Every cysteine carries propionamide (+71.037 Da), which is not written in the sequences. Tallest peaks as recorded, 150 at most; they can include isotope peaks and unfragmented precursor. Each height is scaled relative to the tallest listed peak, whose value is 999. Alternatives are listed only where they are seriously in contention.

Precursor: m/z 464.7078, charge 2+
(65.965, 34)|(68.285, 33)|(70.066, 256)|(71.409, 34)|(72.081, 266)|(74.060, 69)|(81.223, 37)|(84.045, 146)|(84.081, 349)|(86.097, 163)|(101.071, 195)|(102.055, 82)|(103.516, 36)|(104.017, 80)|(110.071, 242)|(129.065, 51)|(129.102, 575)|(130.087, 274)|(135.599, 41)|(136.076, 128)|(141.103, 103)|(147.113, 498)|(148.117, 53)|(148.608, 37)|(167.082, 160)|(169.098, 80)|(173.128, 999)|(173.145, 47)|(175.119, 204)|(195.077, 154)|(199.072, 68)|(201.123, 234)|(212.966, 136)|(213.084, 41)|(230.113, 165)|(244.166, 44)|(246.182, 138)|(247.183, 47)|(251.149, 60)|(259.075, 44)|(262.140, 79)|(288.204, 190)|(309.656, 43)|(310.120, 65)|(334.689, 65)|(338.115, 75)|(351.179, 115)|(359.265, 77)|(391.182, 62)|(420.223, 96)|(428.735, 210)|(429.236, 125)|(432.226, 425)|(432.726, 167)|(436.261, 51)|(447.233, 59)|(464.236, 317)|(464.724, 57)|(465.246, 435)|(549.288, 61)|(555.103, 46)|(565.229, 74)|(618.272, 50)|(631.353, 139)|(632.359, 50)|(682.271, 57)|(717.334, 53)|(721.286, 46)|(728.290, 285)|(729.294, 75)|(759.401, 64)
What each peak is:
imm. V: 72.081
a_1+: 74.060
imm. E-H2O: 84.045
imm. K-NH3: 84.081
imm. E: 102.055
y_1-H2O+: 129.102
y_1-NH3+: 130.087
imm. Y: 136.076
y_1+: 147.113
y_1+ iso1: 148.117
a_2+: 173.128
b_2+: 201.123
y_2+: 262.140
y_3+: 391.182
y_4+: 565.229
y_5+: 728.290
y_5+ iso1: 729.294
Candidates:
#1 TVYCEDK (secure, 99%)
Calculated monoisotopic mass: 927.4008 Da
Neutral mass: 927.401 Da
Order taken from the database: T1-V2

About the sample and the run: The analysed material came from Bos taurus. Sample details: strain: German Holstein; material: kidney cortex and medulla; medium: total mixed ration, 15% crude protein. Peptides were generated by digestion with trypsin. These spectra were measured on Q Exactive HF.